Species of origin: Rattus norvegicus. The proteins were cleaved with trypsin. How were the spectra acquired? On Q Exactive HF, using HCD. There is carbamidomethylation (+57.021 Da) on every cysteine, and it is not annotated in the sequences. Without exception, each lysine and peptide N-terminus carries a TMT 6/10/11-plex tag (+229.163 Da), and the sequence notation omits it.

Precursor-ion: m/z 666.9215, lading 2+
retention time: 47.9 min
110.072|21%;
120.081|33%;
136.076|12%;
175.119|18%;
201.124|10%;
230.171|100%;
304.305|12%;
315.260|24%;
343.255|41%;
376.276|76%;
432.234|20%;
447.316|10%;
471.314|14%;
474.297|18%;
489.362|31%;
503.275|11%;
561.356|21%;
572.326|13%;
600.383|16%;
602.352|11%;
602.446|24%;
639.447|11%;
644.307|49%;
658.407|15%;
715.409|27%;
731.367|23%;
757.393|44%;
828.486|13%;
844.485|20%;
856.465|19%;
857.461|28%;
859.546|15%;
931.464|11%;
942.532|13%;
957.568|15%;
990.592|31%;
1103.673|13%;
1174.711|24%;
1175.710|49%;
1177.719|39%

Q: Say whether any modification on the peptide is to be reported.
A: No modification to report.

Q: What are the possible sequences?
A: LMQELLK
Assignment confidence: confident, 99%
Could also be: none in contention

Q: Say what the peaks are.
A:
376.276 → y1
489.362 → y2
602.446 → y3
859.546 → y5
990.592 → y6
343.255 → b1
474.297 → b2
602.352 → b3
844.485 → b5
957.568 → b6
315.260 → a1
658.407 → prec-NH3++
230.171 → intact tag
Likely interfering peptide: SDPDLVAQNIDVVLNR (3+, m/z 666.37): y1 175.119, b2 432.234, y5 600.383, b4 644.307, y6 715.409, b5 757.393, b6 856.465